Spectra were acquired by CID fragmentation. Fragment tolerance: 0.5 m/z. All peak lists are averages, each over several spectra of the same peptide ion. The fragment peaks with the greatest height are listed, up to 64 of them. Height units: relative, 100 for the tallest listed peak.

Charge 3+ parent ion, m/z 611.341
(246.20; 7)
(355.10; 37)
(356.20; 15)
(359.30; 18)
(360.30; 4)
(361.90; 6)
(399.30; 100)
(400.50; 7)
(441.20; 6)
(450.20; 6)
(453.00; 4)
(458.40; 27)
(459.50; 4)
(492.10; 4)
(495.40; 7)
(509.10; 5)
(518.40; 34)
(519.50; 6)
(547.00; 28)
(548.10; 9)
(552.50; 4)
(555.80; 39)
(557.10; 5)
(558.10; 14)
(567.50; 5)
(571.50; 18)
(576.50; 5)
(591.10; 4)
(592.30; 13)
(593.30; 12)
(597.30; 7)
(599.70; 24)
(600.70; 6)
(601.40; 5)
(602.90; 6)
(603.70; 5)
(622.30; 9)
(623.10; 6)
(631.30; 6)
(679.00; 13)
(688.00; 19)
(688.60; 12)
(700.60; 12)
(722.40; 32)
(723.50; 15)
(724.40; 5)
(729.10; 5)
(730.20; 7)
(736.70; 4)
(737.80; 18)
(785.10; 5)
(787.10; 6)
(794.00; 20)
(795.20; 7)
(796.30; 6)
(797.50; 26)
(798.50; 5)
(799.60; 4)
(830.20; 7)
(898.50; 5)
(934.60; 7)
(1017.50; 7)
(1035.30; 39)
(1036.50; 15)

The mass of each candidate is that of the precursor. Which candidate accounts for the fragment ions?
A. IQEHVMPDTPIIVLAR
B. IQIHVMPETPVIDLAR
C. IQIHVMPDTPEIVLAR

Option C. Count of matched b and y ions: 10 for A, 12 for B and 23 for C.

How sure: 99%
Fragment assignments:
mz,ion
246.20,y2
355.10,b3
359.30,y3
360.30,y3 isotope
399.30,y7 2+
458.40,y4
459.50,y4 isotope
518.40,b9 2+
547.00,y10-H2O 2+
555.80,y10 2+
558.10,b10-H2O 2+
571.50,y5
622.30,b11-H2O 2+
631.30,b11 2+
679.00,b12-H2O 2+
688.00,b12 2+
700.60,y6
722.40,b6
723.50,b6 isotope
737.80,b13 2+
794.00,b14 2+
797.50,y7
798.50,y7 isotope
898.50,y8
934.60,b8
1035.30,b9
1036.50,b9 isotope